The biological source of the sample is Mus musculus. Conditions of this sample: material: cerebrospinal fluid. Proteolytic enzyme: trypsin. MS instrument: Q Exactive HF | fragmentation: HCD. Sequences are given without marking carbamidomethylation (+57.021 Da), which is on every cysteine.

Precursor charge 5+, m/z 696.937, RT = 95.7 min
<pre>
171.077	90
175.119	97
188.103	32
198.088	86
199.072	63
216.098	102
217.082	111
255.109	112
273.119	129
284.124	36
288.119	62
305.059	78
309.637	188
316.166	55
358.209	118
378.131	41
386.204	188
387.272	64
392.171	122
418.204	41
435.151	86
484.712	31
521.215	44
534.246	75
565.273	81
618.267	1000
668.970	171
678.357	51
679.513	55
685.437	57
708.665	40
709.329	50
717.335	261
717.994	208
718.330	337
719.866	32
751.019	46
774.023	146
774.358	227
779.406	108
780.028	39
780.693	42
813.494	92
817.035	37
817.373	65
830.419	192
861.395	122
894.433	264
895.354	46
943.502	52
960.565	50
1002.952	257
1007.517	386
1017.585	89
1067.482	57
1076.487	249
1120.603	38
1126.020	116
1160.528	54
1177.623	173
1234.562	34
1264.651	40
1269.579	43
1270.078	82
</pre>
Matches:
- CAHPHHEVVPFHCLPGEFVSEALLVPEGCR [90%]
Modifications: only the fixed ones; Elemental formula: C154H230N44O43S3; Share of listed intensity explained: 55%; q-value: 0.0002; Source protein: Amyloid beta precursor like protein 1 (Aplp1, Q03157); Organism: Mus musculus
Fragment assignments:
ion	m/z
y5	618.267
b18+++ 13C	718.330
y6	717.335
b17++	1002.952
b18++	1076.487
b18+++	717.994
y7	830.419
y5++	309.637
b17+++	668.970
y3	392.171
b14++	861.395
b19++	1126.020
int. SE	217.082
y1	175.119
b22++ 13C	1270.078
b9++	534.246
int. SE-H2O	199.072
int. SEA	288.119
b9	1067.482
b20-H2O++	1160.528
y8	943.502
b19+++	751.019
y4	521.215
b22++	1269.579
b20+++	780.028
int. PGE	284.124
b8++	484.712